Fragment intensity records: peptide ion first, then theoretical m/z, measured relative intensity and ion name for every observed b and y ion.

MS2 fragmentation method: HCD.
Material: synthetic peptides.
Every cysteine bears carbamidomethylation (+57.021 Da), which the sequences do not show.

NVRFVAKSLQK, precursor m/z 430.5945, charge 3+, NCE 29
147.113	39	y1
185.614	3	b3++
214.119	6	b2
259.148	12	b4++
275.171	16	y2
302.195	16	y5++
308.682	5	b5++
337.713	14	y6++
344.200	2	b6++
370.220	20	b3
387.248	3	y7++
388.255	14	y3
408.248	3	b7++
451.764	16	b8++
460.782	4	y8++
475.287	100	y4
508.306	12	b9++
517.288	56	b4
538.832	31	y9++
572.335	11	b10++
588.367	40	y10++
603.382	43	y5
616.357	59	b5
674.420	45	y6
687.394	85	b6
773.488	2	y7
815.489	13	b7
902.521	2	b8
1015.605	3	b9

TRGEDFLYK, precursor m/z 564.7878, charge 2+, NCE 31
147.113	71	y1
258.156	3	b2
310.176	76	y2
353.661	5	b6++
410.203	7	b7++
423.260	8	y3
444.220	7	b4
559.247	54	b5
570.329	22	y4
706.315	45	b6
819.400	100	b7
871.420	8	y7
982.463	43	b8

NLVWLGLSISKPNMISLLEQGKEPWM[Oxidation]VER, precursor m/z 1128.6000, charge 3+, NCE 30
175.119	23	y1
228.134	60	b2
327.203	100	b3
513.282	58	b4
574.282	8	y9++
626.366	24	b5
638.311	7	y10++
683.388	19	b6
759.375	8	y12++
796.472	18	b7
833.397	43	y6
962.440	17	y7
1087.043	29	y18++
1090.535	9	y8
1147.556	17	y9
1151.090	8	y19++
1194.606	29	y20++
1251.148	17	y21++
1275.615	18	y10
1294.664	34	y22++
1351.206	8	y23++
1379.717	62	y24++
1436.259	28	y25++
1529.299	19	y26++

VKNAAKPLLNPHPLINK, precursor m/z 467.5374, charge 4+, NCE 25
147.113	8	y1
228.171	12	b2
244.166	2	y4++
261.156	4	y2
292.692	22	y5++
306.695	7	b6++
342.214	3	b3
374.240	3	y3
409.748	9	y7++
419.256	67	y11+++
428.591	11	b12+++
484.288	12	b5
485.633	2	y13+++
498.637	3	b14+++
509.312	8	y14+++
523.311	5	y9++
525.327	7	b10++
536.331	3	b15+++
547.326	100	y15+++
573.853	4	b11++
574.346	8	b16+++
579.853	5	y10++
584.377	38	y5
590.025	32	y16+++
612.383	6	b6
628.380	61	y11++
642.383	8	b12++
818.488	6	y7
1045.615	2	y9

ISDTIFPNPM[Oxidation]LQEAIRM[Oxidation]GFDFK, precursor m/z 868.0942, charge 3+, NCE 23
147.113	3	y1
201.123	7	b2
294.181	3	y2
316.150	2	b3
417.198	15	b4
530.282	13	b5
677.350	10	b6
857.918	8	y14++
914.940	2	y15++
963.466	100	y16++
1037.000	94	y17++
1093.542	13	y18++
1144.066	4	y19++
1201.580	16	y20++
1245.096	9	y21++
1245.618	6	b11

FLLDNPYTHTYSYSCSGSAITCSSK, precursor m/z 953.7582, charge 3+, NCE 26
147.113	4	y1
234.145	8	y2
261.160	100	b2
321.177	13	y3
374.244	13	b3
481.208	26	y4
489.271	18	b4
499.235	3	y10++
579.250	15	y11++
582.255	75	y5
601.796	8	b10++
603.314	14	b5
622.766	9	y12++
683.327	6	b11++
695.339	39	y6
704.298	9	y13++
726.843	8	b12++
747.814	5	y14++
766.376	36	y7
808.375	5	b13++
851.891	8	b14++
853.408	31	y8
863.430	2	b7
910.430	80	y9
931.906	2	b15++
948.399	15	y17++
975.422	3	b16++
997.462	94	y10
998.922	10	y18++
1047.449	2	b18++
1080.454	7	y19++
1082.968	4	b19++
1101.536	5	b9
1128.980	86	y20++
1157.493	58	y11
1186.002	36	y21++
1202.584	8	b10
1243.515	55	y22++
1244.525	84	y12
1300.057	75	y23++
1356.599	8	y24++
1357.081	10	b24++
1365.647	17	b11
1407.588	16	y13
1452.679	14	b12
1494.620	19	y14
1615.743	10	b13
1657.683	6	y15
1702.775	6	b14
1758.731	5	y16
1895.790	4	y17

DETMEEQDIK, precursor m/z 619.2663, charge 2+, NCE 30
147.113	20	y1
245.077	86	b2
260.197	33	y2
346.124	42	b3
375.224	14	y3
446.708	7	y7++
477.165	3	b4
497.232	5	y8++
503.282	16	y4
606.208	3	b5
632.325	35	y5
735.250	1	b6
761.368	100	y6
892.408	71	y7
993.456	91	y8

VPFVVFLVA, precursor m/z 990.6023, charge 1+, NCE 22
344.197	8	b3
443.265	21	b4
542.334	25	b5
548.344	1	y5
647.413	2	y6
689.402	30	b6
802.486	84	b7
901.555	100	b8

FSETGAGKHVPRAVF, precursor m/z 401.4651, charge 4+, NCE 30
166.086	31	y1
235.108	11	b2
295.176	6	y5++
305.815	1	b9+++
344.711	2	y6++
364.150	1	b3
413.240	12	y7++
413.903	3	y12+++
446.902	1	b13+++
458.220	2	b9++
479.925	6	b14+++
485.928	2	y14+++
492.293	5	y4
505.798	8	y9++
541.317	12	y10++
569.828	32	y11++
589.346	100	y5
620.352	73	y12++
684.873	5	y13++
688.414	24	y6
825.473	24	y7

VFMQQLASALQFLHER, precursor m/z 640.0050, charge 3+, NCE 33
175.119	23	y1
221.114	3	y3++
247.144	100	b2
304.162	20	y2
351.190	5	y5++
378.185	8	b3
415.219	4	y6++
441.220	47	y3
471.761	9	y7++
506.243	3	b4
507.280	10	y8++
550.796	23	y9++
554.305	37	y4
586.315	43	y10++
634.302	9	b5
642.857	38	y11++
701.373	60	y5
706.886	41	y12++
747.386	4	b6
770.915	21	y13++
818.423	2	b7
829.432	57	y6
836.435	46	y14++
909.970	12	y15++
942.516	40	y7
976.492	3	b9
1013.553	26	y8
1100.585	52	y9
1171.622	58	y10
1284.706	27	y11
1412.765	12	y12

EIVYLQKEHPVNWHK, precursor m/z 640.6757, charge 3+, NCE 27
147.113	11	y1
243.134	40	b2
284.172	2	y2
342.202	13	b3
390.711	15	y6++
459.241	3	y7++
470.251	3	y3
505.266	3	b4
570.806	4	b9++
584.294	8	y4
587.809	9	y9++
651.839	20	y10++
708.381	39	y11++
780.415	35	y6
789.912	87	y12++
839.447	100	y13++
887.457	13	b14++
917.474	4	y7
1046.517	3	y8
1140.605	4	b9

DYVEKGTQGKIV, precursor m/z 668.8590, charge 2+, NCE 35
118.086	5	y1
231.170	21	y2
279.098	100	b2
359.265	4	y3
378.166	30	b3
415.758	4	y8++
416.287	5	y4
480.280	2	y9++
507.209	7	b4
529.814	4	y10++
553.777	3	b10++
610.320	15	b11++
611.346	3	y11++
692.325	7	b6
702.414	8	y7
793.373	6	b7
830.509	12	y8
921.431	7	b8
959.552	12	y9
978.453	6	b9
1058.620	7	y10
1106.548	13	b10

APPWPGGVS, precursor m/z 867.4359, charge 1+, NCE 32
169.097	24	b2
205.118	1	y2
262.140	1	y3
266.150	30	b3
319.161	2	y4
416.214	100	y5
452.229	28	b4
549.282	4	b5
602.293	8	y6
606.303	2	b6
699.346	13	y7
762.393	12	b8
796.399	59	y8